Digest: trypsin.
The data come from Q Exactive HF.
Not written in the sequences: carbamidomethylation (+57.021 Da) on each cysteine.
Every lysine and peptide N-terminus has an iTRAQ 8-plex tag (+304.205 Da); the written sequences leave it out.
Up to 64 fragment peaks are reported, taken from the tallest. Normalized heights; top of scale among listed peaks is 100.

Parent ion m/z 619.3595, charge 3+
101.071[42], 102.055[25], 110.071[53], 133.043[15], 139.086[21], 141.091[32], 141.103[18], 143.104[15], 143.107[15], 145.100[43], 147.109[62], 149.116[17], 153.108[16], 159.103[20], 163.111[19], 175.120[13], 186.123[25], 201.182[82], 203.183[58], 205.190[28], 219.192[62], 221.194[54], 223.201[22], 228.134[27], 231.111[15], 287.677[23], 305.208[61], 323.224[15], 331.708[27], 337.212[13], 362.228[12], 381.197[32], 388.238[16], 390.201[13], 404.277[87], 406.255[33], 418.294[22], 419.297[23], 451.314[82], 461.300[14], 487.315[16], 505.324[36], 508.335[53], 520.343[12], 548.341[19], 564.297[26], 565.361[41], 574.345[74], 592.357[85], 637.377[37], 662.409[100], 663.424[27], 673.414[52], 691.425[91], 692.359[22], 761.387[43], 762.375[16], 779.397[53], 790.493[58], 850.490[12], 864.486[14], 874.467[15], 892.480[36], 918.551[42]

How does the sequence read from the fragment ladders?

For the precursor at m/z 619.3595 in charge state 3+, the neutral mass is 1855.057 Da.

y ladder, starting at 19.018 for water plus a proton, read from the C-terminus:
y1 451.314: +432.296 = K(+304.21)
y2 565.361: +114.047 = N
y3 662.409: +97.048 = P
How far from the last y ion to MH+? 1193.65 = an unresolved gap

With a proton (1.007) as the starting point, the b ladder from the N-terminus reads:
b1 406.255: +405.248 = T with the terminal +304.21
b2 505.324: +99.069 = V
b3 592.357: +87.033 = S
b4 691.425: +99.068 = V
b5 790.493: +99.068 = V
b6 918.551: +128.058 = Q

The complement of y 662.409 lies 276.11 from b 918.551: a gap, perhaps E + F

Putting the steps together: TVSVVQ[gap 276.11]PNK. This is not a full sequence.

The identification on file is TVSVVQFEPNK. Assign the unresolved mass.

FE accounts for the 276.11 gap (calc. 276.111).
Whole peptide: calculated 1855.066 Da, measured 1855.057.

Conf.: 99%
Peaks accounted for: 101.071 -> imm(Q), 102.055 -> imm(E), 331.708 -> y(3) 2+, 406.255 -> b(1), 451.314 -> y(1), 487.315 -> b(2)-H2O, 505.324 -> b(2), 565.361 -> y(2), 574.345 -> b(3)-H2O, 592.357 -> b(3), 662.409 -> y(3), 673.414 -> b(4)-H2O, 691.425 -> b(4), 790.493 -> b(5), 918.551 -> b(6)